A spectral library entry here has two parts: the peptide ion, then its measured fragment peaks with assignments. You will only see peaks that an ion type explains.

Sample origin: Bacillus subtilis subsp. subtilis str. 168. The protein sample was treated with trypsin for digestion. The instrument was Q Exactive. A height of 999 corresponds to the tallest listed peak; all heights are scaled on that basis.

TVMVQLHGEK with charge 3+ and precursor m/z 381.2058
101.071	158	imm(Q)
104.053	156	imm(M)
110.072	175	imm(H)
129.102	226	y1-H2O
130.086	90	y1-NH3
147.113	135	y1
173.129	999	a2
187.071	40	internal GE
201.124	132	b2
203.121	470	internal VM-CO
228.134	35	internal VQ
231.116	80	internal VM
324.131	28	internal HGE
333.177	87	y3
359.174	46	internal MVQ
470.237	114	y4
583.322	80	y5
693.362	28	y6-H2O
694.354	66	y6-NH3
711.375	103	y6
810.441	74	y7
Reliability: secure

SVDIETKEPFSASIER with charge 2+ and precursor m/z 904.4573
159.113	206	a2
175.119	130	y1
187.108	154	b2
201.124	143	internal SI
229.118	83	internal DI
230.150	139	internal TK
243.134	53	internal IE
302.135	654	b3
341.181	70	internal ETK-H2O
358.162	73	internal DIE
359.196	75	internal ETK
387.224	128	a4
415.220	134	b4
459.211	41	internal DIET
488.235	26	internal ETKE
504.280	39	y4
516.269	34	a5
526.256	26	b5-H2O
544.264	84	b5
575.319	28	y5
627.300	28	b6-H2O
645.309	54	b6
662.349	45	y6
753.895	46	y13²⁺
811.409	36	y14²⁺
884.441	78	b8-H2O
902.451	239	b8
906.469	999	y8
1017.493	30	y9-H2O
1035.512	526	y9
1163.603	253	y10
1264.656	267	y11
1393.698	304	y12
1807.910	808	precursor
Reliability: secure